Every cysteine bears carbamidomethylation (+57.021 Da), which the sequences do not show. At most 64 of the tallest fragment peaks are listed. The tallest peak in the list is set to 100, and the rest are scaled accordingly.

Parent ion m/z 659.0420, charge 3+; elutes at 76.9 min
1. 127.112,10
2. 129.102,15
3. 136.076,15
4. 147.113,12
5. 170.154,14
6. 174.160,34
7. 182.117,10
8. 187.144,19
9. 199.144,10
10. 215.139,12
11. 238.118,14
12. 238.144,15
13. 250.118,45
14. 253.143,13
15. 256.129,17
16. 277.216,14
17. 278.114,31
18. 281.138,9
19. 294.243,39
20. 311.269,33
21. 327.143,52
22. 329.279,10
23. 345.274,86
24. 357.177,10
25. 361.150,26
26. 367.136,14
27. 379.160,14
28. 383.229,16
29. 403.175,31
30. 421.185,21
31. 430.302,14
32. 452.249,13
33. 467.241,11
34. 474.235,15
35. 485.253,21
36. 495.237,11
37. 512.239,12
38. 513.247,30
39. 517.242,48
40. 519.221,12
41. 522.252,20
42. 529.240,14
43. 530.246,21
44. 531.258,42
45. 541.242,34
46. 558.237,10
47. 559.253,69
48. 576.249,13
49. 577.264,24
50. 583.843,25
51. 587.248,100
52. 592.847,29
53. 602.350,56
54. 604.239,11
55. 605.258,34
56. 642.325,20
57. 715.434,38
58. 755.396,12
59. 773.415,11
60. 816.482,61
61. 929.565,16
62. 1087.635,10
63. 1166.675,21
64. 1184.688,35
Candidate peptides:
- NYTISVIPGTLTIGDIAVK [confident]
Monoisotopic mass: 1974.1037 Da
Precursor error: +0.2 ppm
Matched intensity: 34%
Bond coverage: 10 of 18
Ions assigned:
1. 127.112,10 "?"
2. 129.102,15 "y1-H2O"
3. 136.076,15 "imm(Y)"
4. 147.113,12 "y1"
5. 170.154,14 "?"
6. 174.160,34 "?"
7. 182.117,10 "?"
8. 187.144,19 "?"
9. 199.144,10 "?"
10. 215.139,12 "?"
11. 238.118,14 "internal PGT-H2O"
12. 238.144,15 "?"
13. 250.118,45 "a2"
14. 253.143,13 "?"
15. 256.129,17 "internal PGT"
16. 277.216,14 "?"
17. 278.114,31 "b2"
18. 281.138,9 "?"
19. 294.243,39 "?"
20. 311.269,33 "?"
21. 327.143,52 "?"
22. 329.279,10 "?"
23. 345.274,86 "?"
24. 357.177,10 "internal GDIA"
25. 361.150,26 "b3-H2O"
26. 367.136,14 "?"
27. 379.160,14 "b3"
28. 383.229,16 "?"
29. 403.175,31 "?"
30. 421.185,21 "?"
31. 430.302,14 "y4"
32. 452.249,13 "?"
33. 467.241,11 "?"
34. 474.235,15 "b4-H2O"
35. 485.253,21 "?"
36. 495.237,11 "?"
37. 512.239,12 "?"
38. 513.247,30 "?"
39. 517.242,48 "?"
40. 519.221,12 "?"
41. 522.252,20 "?"
42. 529.240,14 "?"
43. 530.246,21 "?"
44. 531.258,42 "?"
45. 541.242,34 "?"
46. 558.237,10 "?"
47. 559.253,69 "?"
48. 576.249,13 "?"
49. 577.264,24 "?"
50. 583.843,25 "y12-H2O++"
51. 587.248,100 "?"
52. 592.847,29 "y12++"
53. 602.350,56 "y6"
54. 604.239,11 "?"
55. 605.258,34 "?"
56. 642.325,20 "?"
57. 715.434,38 "y7"
58. 755.396,12 "?"
59. 773.415,11 "b7-H2O"
60. 816.482,61 "y8"
61. 929.565,16 "y9"
62. 1087.635,10 "y11"
63. 1166.675,21 "y12-H2O"
64. 1184.688,35 "y12"

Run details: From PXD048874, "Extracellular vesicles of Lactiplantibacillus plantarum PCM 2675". Proteins carried in extracellular vesicles of the probiotic Lactiplantibacillus plantarum PCM 2675 were identified by shotgun proteomics. Vesicles were isolated from cells grown on MRS agar, and two biological replicates were analysed; there is no comparison group in this dataset. EVs from cells on MRS agar by differential centrifugation; 20 µg protein in SDS Tris buffer, sonicated, TCA precipitated, Trypsin/Lys-C digested; nanoLC (UltiMate 3000) with Q Exactive HF, data-dependent MS/MS. Sample conditions: organism: Lactiplantibacillus plantarum; strain: PCM 2675; material: extracellular vesicles; medium: MRS agar. Digestion enzyme: trypsin. Source instrument: Q Exactive HF.